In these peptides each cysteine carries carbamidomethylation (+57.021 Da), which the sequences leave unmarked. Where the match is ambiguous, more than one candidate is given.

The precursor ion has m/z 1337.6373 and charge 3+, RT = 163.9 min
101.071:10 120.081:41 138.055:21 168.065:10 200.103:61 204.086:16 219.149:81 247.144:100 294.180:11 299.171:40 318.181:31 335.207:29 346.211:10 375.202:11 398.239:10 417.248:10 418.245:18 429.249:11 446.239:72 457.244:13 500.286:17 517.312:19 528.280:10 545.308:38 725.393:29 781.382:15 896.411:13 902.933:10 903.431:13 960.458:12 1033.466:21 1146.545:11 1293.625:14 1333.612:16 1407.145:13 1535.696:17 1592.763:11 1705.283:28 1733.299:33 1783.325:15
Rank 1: FVAQVGPEIEQFSIENSTDN(deam)PDLWFLHDQNSSAFK
Confidence in the match: 0.70
Other contenders: FVAQVGPEIEQFSIEN(deam)STDNPDLWFLHDQNSSAFK [0.20]
Protein match: SURP and G-patch domain-containing protein 2 (SUGP2, Q8IX01)
Observed mass: 4009.890 Da
What each peak is for the leading candidate:
101.071 → immonium Q
120.081 → immonium F
200.103 → int. AQ
219.149 → a2
247.144 → b2
294.180 → y2
299.171 → int. VAQ
318.181 → b3
398.239 → int. VAQV
418.245 → a4
446.239 → b4
517.312 → a5
528.280 → b5-NH3
545.308 → b5
781.382 → y7
896.411 → y8
902.933 → y15²⁺
903.431 → y15²⁺ iso1
960.458 → y16²⁺
1033.466 → y9
1146.545 → y10
1293.625 → y11
1333.612 → y23²⁺
1407.145 → y24²⁺
1535.696 → y26²⁺
1592.763 → y13
1705.283 → y29²⁺
1783.325 → y31²⁺

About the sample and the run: The specimen is from Homo sapiens. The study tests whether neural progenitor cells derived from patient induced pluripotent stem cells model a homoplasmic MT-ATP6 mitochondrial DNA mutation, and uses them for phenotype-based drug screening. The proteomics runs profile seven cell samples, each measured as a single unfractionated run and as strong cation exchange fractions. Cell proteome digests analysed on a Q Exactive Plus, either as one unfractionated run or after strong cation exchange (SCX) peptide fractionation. The enzyme used for digestion was trypsin. Fragmentation was carried out by HCD.